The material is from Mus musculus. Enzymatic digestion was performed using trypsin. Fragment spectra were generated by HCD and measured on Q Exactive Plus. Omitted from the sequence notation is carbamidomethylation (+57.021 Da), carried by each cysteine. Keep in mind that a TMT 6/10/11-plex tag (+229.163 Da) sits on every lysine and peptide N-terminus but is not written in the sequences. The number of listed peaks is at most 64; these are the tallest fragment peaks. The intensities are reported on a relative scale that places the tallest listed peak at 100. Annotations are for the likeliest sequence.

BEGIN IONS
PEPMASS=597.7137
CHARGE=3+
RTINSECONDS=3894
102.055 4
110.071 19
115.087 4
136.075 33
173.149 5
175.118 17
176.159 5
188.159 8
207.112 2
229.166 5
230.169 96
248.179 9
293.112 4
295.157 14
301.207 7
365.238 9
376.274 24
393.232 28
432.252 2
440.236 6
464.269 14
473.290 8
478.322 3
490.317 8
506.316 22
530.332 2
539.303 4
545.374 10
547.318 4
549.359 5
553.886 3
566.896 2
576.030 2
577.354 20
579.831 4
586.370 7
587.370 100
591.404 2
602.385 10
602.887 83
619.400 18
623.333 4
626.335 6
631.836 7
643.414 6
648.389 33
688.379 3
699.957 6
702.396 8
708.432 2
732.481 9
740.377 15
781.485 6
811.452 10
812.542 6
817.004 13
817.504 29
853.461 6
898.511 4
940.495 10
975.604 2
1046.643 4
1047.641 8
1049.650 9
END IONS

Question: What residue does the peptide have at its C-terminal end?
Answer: The residue is lysine (K).

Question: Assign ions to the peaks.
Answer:
376.27 y1
490.32 y2
587.37 y3
702.40 y4
530.33 y5^2
643.41 y7^2
699.96 y8^2
393.23 b1
506.32 b2
619.40 b3
732.48 b4
545.37 b5^2
602.89 b6^2
708.43 b8^2
473.29 y2-NH3
365.24 a1
478.32 a2
591.40 a3
586.37 LKD internal
136.08 imm. Y
230.17 whole tag

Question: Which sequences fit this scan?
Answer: YLILKDPNK, 99%

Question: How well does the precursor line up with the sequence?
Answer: We calculate m/z 597.7164, so the error is -4.6 ppm.

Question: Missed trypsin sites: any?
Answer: Yes: after K5 (1 in all).

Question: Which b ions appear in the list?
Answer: b1, b2, b3, b4, b5, b6 and b8.

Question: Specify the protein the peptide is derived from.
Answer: Eukaryotic translation initiation factor 3 subunit D (Eif3d, O70194), residues 506 to 514.